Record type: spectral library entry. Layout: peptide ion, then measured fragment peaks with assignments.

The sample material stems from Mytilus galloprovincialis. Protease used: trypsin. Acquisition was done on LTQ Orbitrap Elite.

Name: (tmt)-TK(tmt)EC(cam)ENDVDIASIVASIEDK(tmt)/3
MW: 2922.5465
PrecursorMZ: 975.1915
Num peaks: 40
173.129 3 internal SI-CO
173.149 2
201.123 4 internal SI
230.170 20 whole tag
251.248 30
253.254 24
254.150 4
255.248 24
257.255 6
259.262 5
259.274 5
261.268 5
376.276 19 y1
491.303 9 y2
602.336 2 y3-H2O
620.346 14 y3
733.429 6 y4
774.882 4
820.461 14 y5
891.500 19 y6
990.566 12 y7
1106.585 6 b5
1179.532 3
1181.539 5
1190.682 4 y9
1220.629 5 b6
1261.723 2 y10
1263.679 4
1335.662 53 b7
1393.625 4
1395.639 10
1434.719 11 b8
1531.737 4 b9-H2O
1532.740 4 b9-NH3
1549.764 100 b9
1634.839 4 a10
1662.839 13 b10
1733.879 8 b11
1802.902 9 b12-H2O
1820.903 3 b12
ID confidence: 0.99

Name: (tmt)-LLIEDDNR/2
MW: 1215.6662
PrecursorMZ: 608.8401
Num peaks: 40
112.087 6 R-NH3 immonium
158.092 11 y1-NH3
175.119 37 y1
188.160 8
199.181 11
227.176 8
230.170 87 whole tag
238.082 7
251.247 51
253.242 61
253.254 48
255.109 12
255.248 45
257.255 64
257.268 41
259.262 47
259.274 42
261.269 48
272.135 29 y2-NH3
289.162 100 y2
315.259 22 a1
341.145 7
343.254 44 b1
387.162 6 y3-NH3
404.189 24 y3
456.338 45 b2
470.189 7
519.216 7 y4
569.422 21 b3
698.466 7 b4
761.342 8 y6
813.494 10 b5
859.455 6
874.427 17 y7
928.518 12 b6
1041.521 9
1058.549 8
1059.546 28
1061.569 11
1062.556 11
ID confidence: 0.99

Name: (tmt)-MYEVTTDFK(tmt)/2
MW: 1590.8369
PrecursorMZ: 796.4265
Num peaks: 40
110.071 2
136.075 5 Y immonium
173.150 8
175.156 2
186.153 9
188.160 2
229.167 2
230.170 77 whole tag
248.181 3
251.248 100
253.242 77
253.254 72
255.261 81
257.267 11
261.269 13
273.212 2
293.114 5
333.216 17 a1
345.196 3
361.211 22 b1
376.276 11 y1
443.306 2
496.278 5 a2
523.344 20 y2
524.274 15 b2
625.321 11 a3
638.372 6 y3
653.316 36 b3
724.388 3 a4
739.423 6 y4
752.384 12 b4
840.463 8 y5
853.426 4 b5
939.531 2 y6
1069.500 9 b7
1231.613 3
1435.671 2
1436.704 4
1437.717 6
1582.273 2
ID confidence: 0.99

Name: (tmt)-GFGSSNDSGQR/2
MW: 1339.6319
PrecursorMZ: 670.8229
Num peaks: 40
120.081 4 F immonium
158.092 4 y1-NH3
175.119 15 y1
186.087 3
188.160 5
230.170 21 whole tag
251.247 27
253.242 19
253.254 30
255.248 25
257.255 28
257.268 20
259.196 3 a1
261.268 24
269.124 4
287.192 10 b1
326.145 7
343.172 4 y3-NH3
360.198 3 y3
406.265 5 a2
413.178 4
430.203 4 y4-NH3
434.259 3 b2
444.578 100
445.789 25
447.231 37 y4
491.281 8 b3
550.316 4 a4
578.312 9 b4
665.352 6
779.391 6 b6
850.362 3 y8
894.413 17 b7
981.438 3 b8
1165.475 6
1168.494 6
1182.512 7
1183.511 24
1186.519 12
1340.635 12 precursor
ID confidence: 0.99